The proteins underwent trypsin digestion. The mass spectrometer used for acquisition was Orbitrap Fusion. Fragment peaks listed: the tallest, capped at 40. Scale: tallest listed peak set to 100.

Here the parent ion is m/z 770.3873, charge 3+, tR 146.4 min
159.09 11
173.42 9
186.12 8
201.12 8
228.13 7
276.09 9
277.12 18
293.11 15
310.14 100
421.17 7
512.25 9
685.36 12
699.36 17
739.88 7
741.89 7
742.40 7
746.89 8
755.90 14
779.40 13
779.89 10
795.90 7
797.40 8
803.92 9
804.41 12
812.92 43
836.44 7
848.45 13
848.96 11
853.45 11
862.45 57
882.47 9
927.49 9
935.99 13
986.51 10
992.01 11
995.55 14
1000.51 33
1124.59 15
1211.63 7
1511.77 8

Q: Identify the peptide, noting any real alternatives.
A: RPEEKELLESWINVFEYQ, 99%

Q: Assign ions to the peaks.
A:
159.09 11 imm. W
173.42 9 ?
186.12 8 ?
201.12 8 ?
228.13 7 int IN
276.09 9 ?
277.12 18 int FE
293.11 15 y2-NH3
310.14 100 y2
421.17 7 y3-H2O
512.25 9 b4
685.36 12 ?
699.36 17 b11(2+)
739.88 7 ?
741.89 7 ?
742.40 7 ?
746.89 8 b12-H2O(2+)
755.90 14 b12(2+)
779.40 13 ?
779.89 10 ?
795.90 7 ?
797.40 8 ?
803.92 9 b13-H2O(2+)
804.41 12 b13-NH3(2+)
812.92 43 b13(2+)
836.44 7 ?
848.45 13 ?
848.96 11 ?
853.45 11 b14-H2O(2+)
862.45 57 b14(2+)
882.47 9 b7
927.49 9 b15-NH3(2+)
935.99 13 b15(2+)
986.51 10 ?
992.01 11 b16-NH3(2+)
995.55 14 b8
1000.51 33 b16(2+)
1124.59 15 b9
1211.63 7 b10
1511.77 8 ?

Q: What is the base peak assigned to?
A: m/z 310.14 = y2; the last 2 residues (YQ), charge 1+.